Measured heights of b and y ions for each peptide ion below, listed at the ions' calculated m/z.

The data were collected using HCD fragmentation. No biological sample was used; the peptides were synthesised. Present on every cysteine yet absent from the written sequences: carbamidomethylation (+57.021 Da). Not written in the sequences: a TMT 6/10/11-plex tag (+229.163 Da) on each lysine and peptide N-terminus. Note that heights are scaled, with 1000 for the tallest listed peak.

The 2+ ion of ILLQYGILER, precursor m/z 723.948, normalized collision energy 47
<pre>
#1 m/z:175.1190 RelativeIntensity:1000 assignment:y1+
#2 m/z:304.1616 RelativeIntensity:110 assignment:y2+
#3 m/z:343.2543 RelativeIntensity:950 assignment:b1+
#4 m/z:456.3383 RelativeIntensity:680 assignment:b2+
#5 m/z:569.4224 RelativeIntensity:390 assignment:b3+
#6 m/z:587.3511 RelativeIntensity:80 assignment:y5+
#7 m/z:697.4810 RelativeIntensity:330 assignment:b4+
#8 m/z:750.4145 RelativeIntensity:70 assignment:y6+
#9 m/z:860.5443 RelativeIntensity:60 assignment:b5+
#10 m/z:878.4730 RelativeIntensity:40 assignment:y7+
#11 m/z:917.5658 RelativeIntensity:170 assignment:b6+
#12 m/z:991.5571 RelativeIntensity:60 assignment:y8+
#13 m/z:1030.6498 RelativeIntensity:20 assignment:b7+
#14 m/z:1104.6411 RelativeIntensity:80 assignment:y9+
</pre>

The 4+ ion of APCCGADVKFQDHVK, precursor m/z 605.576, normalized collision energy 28
<pre>
#1 m/z:301.2073 RelativeIntensity:286 assignment:b1+
#2 m/z:306.7052 RelativeIntensity:714 assignment:y3++
#3 m/z:364.2186 RelativeIntensity:143 assignment:y4++
#4 m/z:376.2757 RelativeIntensity:1000 assignment:y1+
#5 m/z:475.3441 RelativeIntensity:714 assignment:y2+
#6 m/z:486.9659 RelativeIntensity:1000 assignment:y8+++
#7 m/z:558.2907 RelativeIntensity:286 assignment:b3+
#8 m/z:612.4031 RelativeIntensity:286 assignment:y3+
#9 m/z:648.9869 RelativeIntensity:1000 assignment:b13+++
#10 m/z:680.4111 RelativeIntensity:286 assignment:y7++
#11 m/z:682.0097 RelativeIntensity:428 assignment:b14+++
#12 m/z:707.0325 RelativeIntensity:571 assignment:y14+++
#13 m/z:709.3702 RelativeIntensity:286 assignment:b9++
#14 m/z:727.4300 RelativeIntensity:286 assignment:y4+
#15 m/z:729.9453 RelativeIntensity:143 assignment:y8++
#16 m/z:775.3428 RelativeIntensity:143 assignment:b5+
#17 m/z:787.4587 RelativeIntensity:286 assignment:y9++
#18 m/z:904.4472 RelativeIntensity:428 assignment:b12++
#19 m/z:961.4069 RelativeIntensity:286 assignment:b7+
</pre>

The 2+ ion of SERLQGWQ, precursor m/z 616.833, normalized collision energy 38
<pre>
#1 m/z:147.0764 RelativeIntensity:1000 assignment:y1+
#2 m/z:317.2022 RelativeIntensity:200 assignment:b1+
#3 m/z:333.1557 RelativeIntensity:300 assignment:y2+
#4 m/z:422.2479 RelativeIntensity:400 assignment:b5++
#5 m/z:446.2448 RelativeIntensity:300 assignment:b2+
#6 m/z:450.7587 RelativeIntensity:500 assignment:b6++
#7 m/z:543.7983 RelativeIntensity:700 assignment:b7++
#8 m/z:602.3459 RelativeIntensity:100 assignment:b3+
#9 m/z:715.4300 RelativeIntensity:100 assignment:b4+
#10 m/z:787.4210 RelativeIntensity:200 assignment:y6+
#11 m/z:900.5101 RelativeIntensity:200 assignment:b6+
#12 m/z:1086.5894 RelativeIntensity:100 assignment:b7+
</pre>

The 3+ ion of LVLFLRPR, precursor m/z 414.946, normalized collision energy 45
<pre>
#1 m/z:175.1190 RelativeIntensity:350 assignment:y1+
#2 m/z:271.1821 RelativeIntensity:20 assignment:y4++
#3 m/z:272.1717 RelativeIntensity:330 assignment:y2+
#4 m/z:343.2543 RelativeIntensity:1000 assignment:b1+
#5 m/z:344.7163 RelativeIntensity:20 assignment:y5++
#6 m/z:401.2583 RelativeIntensity:40 assignment:y6++
#7 m/z:428.2728 RelativeIntensity:20 assignment:y3+
#8 m/z:442.3227 RelativeIntensity:680 assignment:b2+
#9 m/z:450.7925 RelativeIntensity:30 assignment:y7++
#10 m/z:541.3569 RelativeIntensity:30 assignment:y4+
#11 m/z:555.4067 RelativeIntensity:210 assignment:b3+
#12 m/z:688.4253 RelativeIntensity:50 assignment:y5+
#13 m/z:702.4752 RelativeIntensity:20 assignment:b4+
#14 m/z:801.5094 RelativeIntensity:40 assignment:y6+
#15 m/z:900.5778 RelativeIntensity:20 assignment:y7+
</pre>

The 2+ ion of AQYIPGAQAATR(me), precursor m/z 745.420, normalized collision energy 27
<pre>
#1 m/z:189.1346 RelativeIntensity:230 assignment:y1+
#2 m/z:301.2073 RelativeIntensity:350 assignment:b1+
#3 m/z:361.2194 RelativeIntensity:10 assignment:y3+
#4 m/z:429.2659 RelativeIntensity:240 assignment:b2+
#5 m/z:432.2565 RelativeIntensity:10 assignment:y4+
#6 m/z:560.3151 RelativeIntensity:20 assignment:y5+
#7 m/z:592.3292 RelativeIntensity:360 assignment:b3+
#8 m/z:631.3522 RelativeIntensity:10 assignment:y6+
#9 m/z:688.3737 RelativeIntensity:40 assignment:y7+
#10 m/z:705.4133 RelativeIntensity:1000 assignment:b4+
#11 m/z:785.4265 RelativeIntensity:940 assignment:y8+
#12 m/z:898.5105 RelativeIntensity:130 assignment:y9+
#13 m/z:930.5247 RelativeIntensity:30 assignment:b7+
#14 m/z:1058.5833 RelativeIntensity:30 assignment:b8+
#15 m/z:1061.5739 RelativeIntensity:120 assignment:y10+
#16 m/z:1129.6204 RelativeIntensity:30 assignment:b9+
#17 m/z:1189.6324 RelativeIntensity:110 assignment:y11+
#18 m/z:1200.6575 RelativeIntensity:30 assignment:b10+
#19 m/z:1301.7051 RelativeIntensity:70 assignment:b11+
</pre>

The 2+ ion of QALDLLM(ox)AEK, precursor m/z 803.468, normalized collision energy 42
<pre>
#1 m/z:358.2288 RelativeIntensity:860 assignment:b1+
#2 m/z:376.2757 RelativeIntensity:490 assignment:y1+
#3 m/z:429.2659 RelativeIntensity:560 assignment:b2+
#4 m/z:505.3183 RelativeIntensity:200 assignment:y2+
#5 m/z:542.3500 RelativeIntensity:200 assignment:b3+
#6 m/z:576.3555 RelativeIntensity:230 assignment:y3+
#7 m/z:657.3769 RelativeIntensity:1000 assignment:b4+
#8 m/z:770.4610 RelativeIntensity:330 assignment:b5+
#9 m/z:883.5450 RelativeIntensity:160 assignment:b6+
#10 m/z:949.5590 RelativeIntensity:10 assignment:y6+
</pre>

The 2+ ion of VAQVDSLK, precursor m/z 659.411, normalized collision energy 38
<pre>
#1 m/z:329.2386 RelativeIntensity:1000 assignment:b1+
#2 m/z:376.2757 RelativeIntensity:680 assignment:y1+
#3 m/z:400.2757 RelativeIntensity:530 assignment:b2+
#4 m/z:489.3598 RelativeIntensity:170 assignment:y2+
#5 m/z:528.3343 RelativeIntensity:580 assignment:b3+
#6 m/z:576.3918 RelativeIntensity:850 assignment:y3+
#7 m/z:627.4027 RelativeIntensity:190 assignment:b4+
#8 m/z:691.4188 RelativeIntensity:310 assignment:y4+
#9 m/z:742.4297 RelativeIntensity:510 assignment:b5+
#10 m/z:790.4872 RelativeIntensity:200 assignment:y5+
#11 m/z:829.4617 RelativeIntensity:150 assignment:b6+
#12 m/z:918.5458 RelativeIntensity:100 assignment:y6+
#13 m/z:942.5458 RelativeIntensity:80 assignment:b7+
#14 m/z:989.5829 RelativeIntensity:310 assignment:y7+
</pre>

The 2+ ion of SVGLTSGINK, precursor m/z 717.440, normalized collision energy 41
<pre>
#1 m/z:317.2022 RelativeIntensity:1000 assignment:b1+
#2 m/z:376.2757 RelativeIntensity:580 assignment:y1+
#3 m/z:416.2707 RelativeIntensity:400 assignment:b2+
#4 m/z:473.2921 RelativeIntensity:880 assignment:b3+
#5 m/z:490.3187 RelativeIntensity:550 assignment:y2+
#6 m/z:586.3762 RelativeIntensity:480 assignment:b4+
#7 m/z:603.4027 RelativeIntensity:100 assignment:y3+
#8 m/z:660.4242 RelativeIntensity:270 assignment:y4+
#9 m/z:687.4238 RelativeIntensity:290 assignment:b5+
#10 m/z:747.4562 RelativeIntensity:320 assignment:y5+
#11 m/z:774.4559 RelativeIntensity:160 assignment:b6+
#12 m/z:831.4774 RelativeIntensity:370 assignment:b7+
#13 m/z:848.5039 RelativeIntensity:290 assignment:y6+
#14 m/z:944.5614 RelativeIntensity:150 assignment:b8+
#15 m/z:961.5880 RelativeIntensity:70 assignment:y7+
#16 m/z:1018.6094 RelativeIntensity:220 assignment:y8+
#17 m/z:1058.6044 RelativeIntensity:90 assignment:b9+
#18 m/z:1117.6779 RelativeIntensity:80 assignment:y9+
</pre>